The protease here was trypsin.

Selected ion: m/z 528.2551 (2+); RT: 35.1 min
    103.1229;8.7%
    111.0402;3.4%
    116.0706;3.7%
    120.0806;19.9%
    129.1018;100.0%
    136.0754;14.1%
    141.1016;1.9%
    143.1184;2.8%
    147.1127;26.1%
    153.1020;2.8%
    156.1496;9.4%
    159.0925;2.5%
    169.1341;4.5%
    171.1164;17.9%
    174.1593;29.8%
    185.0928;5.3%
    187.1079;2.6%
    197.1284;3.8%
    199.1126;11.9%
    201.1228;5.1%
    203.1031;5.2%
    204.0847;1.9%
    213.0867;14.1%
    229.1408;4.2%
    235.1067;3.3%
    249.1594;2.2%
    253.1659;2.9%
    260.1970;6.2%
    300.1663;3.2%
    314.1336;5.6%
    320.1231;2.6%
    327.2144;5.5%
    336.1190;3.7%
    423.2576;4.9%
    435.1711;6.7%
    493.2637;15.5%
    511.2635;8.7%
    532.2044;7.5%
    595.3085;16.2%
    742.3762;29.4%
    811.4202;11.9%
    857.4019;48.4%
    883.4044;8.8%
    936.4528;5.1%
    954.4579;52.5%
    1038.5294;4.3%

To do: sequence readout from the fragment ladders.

Precursor: m/z 528.2551; charge: 2+; neutral mass: 1054.496 Da.

y ladder from the C-terminus, baseline water + proton = 19.018:
y1 147.1127: +128.0949 = K
y2 260.1970: +113.0843 = L/I
y3 423.2576: +163.0606 = Y
y5 595.3085: +172.0509 = a gap (could be D + G, in either order)
y6 742.3762: +147.0677 = F
y7 857.4019: +115.0257 = D
y8 954.4579: +97.0560 = P
From the final y ion to the whole peptide (MH+): 101.05 = T

From these steps alone: TPDF{172.0509}YLK. Read L as L or I.

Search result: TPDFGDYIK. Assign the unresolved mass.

The gap of 172.0509 is GD, calculated 172.048.
Peptide mass: 1054.497 Da (calculated).

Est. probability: 99%
Fragment assignments:
| m/z | ion |
|---|---|
| 120.0806 | F immonium |
| 129.1018 | y1-H2O |
| 136.0754 | Y immonium |
| 147.1127 | y1 |
| 185.0928 | PD-CO internal |
| 213.0867 | PD internal |
| 260.1970 | y2 |
| 314.1336 | b3 |
| 320.1231 | DFG internal |
| 336.1190 | GDY internal |
| 423.2576 | y3 |
| 532.2044 | PDFGD internal |
| 595.3085 | y5 |
| 742.3762 | y6 |
| 857.4019 | y7 |
| 936.4528 | y8-H2O |
| 954.4579 | y8 |